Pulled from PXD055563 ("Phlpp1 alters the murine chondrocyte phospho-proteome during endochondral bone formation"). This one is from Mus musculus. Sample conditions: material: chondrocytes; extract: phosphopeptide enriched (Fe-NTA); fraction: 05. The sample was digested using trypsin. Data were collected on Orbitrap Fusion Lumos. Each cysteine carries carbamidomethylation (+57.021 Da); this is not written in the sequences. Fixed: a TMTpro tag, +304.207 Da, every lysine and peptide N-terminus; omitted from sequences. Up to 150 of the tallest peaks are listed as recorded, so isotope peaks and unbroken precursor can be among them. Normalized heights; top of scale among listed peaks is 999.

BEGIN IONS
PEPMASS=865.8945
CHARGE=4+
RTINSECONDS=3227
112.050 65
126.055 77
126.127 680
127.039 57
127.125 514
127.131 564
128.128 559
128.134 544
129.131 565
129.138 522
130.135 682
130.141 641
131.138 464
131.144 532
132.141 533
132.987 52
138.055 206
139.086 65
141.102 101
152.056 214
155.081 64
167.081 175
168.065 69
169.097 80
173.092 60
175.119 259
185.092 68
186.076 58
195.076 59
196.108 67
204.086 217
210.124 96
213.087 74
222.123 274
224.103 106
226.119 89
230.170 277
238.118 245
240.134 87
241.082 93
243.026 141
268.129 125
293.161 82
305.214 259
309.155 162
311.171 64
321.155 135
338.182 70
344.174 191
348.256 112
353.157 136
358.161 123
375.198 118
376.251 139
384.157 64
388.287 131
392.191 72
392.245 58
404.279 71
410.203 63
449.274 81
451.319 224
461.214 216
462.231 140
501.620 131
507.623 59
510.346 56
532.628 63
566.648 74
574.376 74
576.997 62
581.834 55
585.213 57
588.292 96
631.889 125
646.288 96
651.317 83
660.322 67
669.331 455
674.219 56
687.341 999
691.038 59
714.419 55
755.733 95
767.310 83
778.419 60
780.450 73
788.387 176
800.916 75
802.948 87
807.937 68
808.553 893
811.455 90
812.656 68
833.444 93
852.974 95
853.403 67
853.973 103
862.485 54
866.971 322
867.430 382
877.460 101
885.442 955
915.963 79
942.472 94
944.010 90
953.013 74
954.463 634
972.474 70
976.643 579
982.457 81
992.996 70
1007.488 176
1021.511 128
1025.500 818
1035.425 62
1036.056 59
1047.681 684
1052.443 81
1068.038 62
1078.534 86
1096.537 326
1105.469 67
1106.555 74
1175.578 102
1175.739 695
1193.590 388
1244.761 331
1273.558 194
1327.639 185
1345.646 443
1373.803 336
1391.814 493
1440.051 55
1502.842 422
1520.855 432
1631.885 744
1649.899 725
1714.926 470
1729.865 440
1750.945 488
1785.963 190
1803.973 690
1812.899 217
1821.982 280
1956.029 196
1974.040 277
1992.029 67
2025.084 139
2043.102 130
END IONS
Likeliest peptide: AKPAAQSEEETAT(+79.97)S(+79.97)PAAS(+79.97)PTPQSAER, 0.50 or AKPAAQSEEET(+79.97)ATS(+79.97)PAAS(+79.97)PTPQSAER, 0.45
The peaks do not settle the modification site.
From protein: Eukaryotic translation initiation factor 3 subunit B (Eif3b, Q8JZQ9)
Residues: 62-87
Fragment matches for the first candidate: 126.127 -> tag reporter; 127.125 -> tag reporter; 127.131 -> tag reporter; 128.128 -> tag reporter; 128.134 -> tag reporter; 129.131 -> tag reporter; 129.138 -> tag reporter; 130.135 -> tag reporter; 130.141 -> tag reporter; 131.138 -> tag reporter; 131.144 -> tag reporter; 132.141 -> tag reporter; 141.102 -> PA-CO internal; 155.081 -> TA-H2O internal; 169.097 -> PA internal; 173.092 -> TA internal; 175.119 -> y1; 226.119 -> PQ internal; 240.134 -> PAA internal; 305.214 -> cleaved tag; 344.174 -> y6++; 348.256 -> a1; 375.198 -> y3; 376.251 -> b1; 462.231 -> y4; 631.889 -> b7++; 646.288 -> y12++; 669.331 -> y6-H2O; 687.341 -> y6; 788.387 -> y7; 808.553 -> b2; 885.442 -> y8; 953.013 -> b13-H3PO4++; 954.463 -> y9-H3PO4; 976.643 -> b4; 992.996 -> b13-H2O++; 1025.500 -> y10-H3PO4; 1047.681 -> b5; 1052.443 -> y9; 1096.537 -> y11-H3PO4; 1105.469 -> y10-H2O; 1175.739 -> b6; 1193.590 -> y12-H3PO4; 1244.761 -> b7-H2O; 1273.558 -> y12-H2O; 1373.803 -> b8-H2O; 1391.814 -> b8; 1502.842 -> b9-H2O; 1520.855 -> b9; 1631.885 -> b10-H2O; 1649.899 -> b10; 1750.945 -> b11; 1803.973 -> b12-H2O; 1821.982 -> b12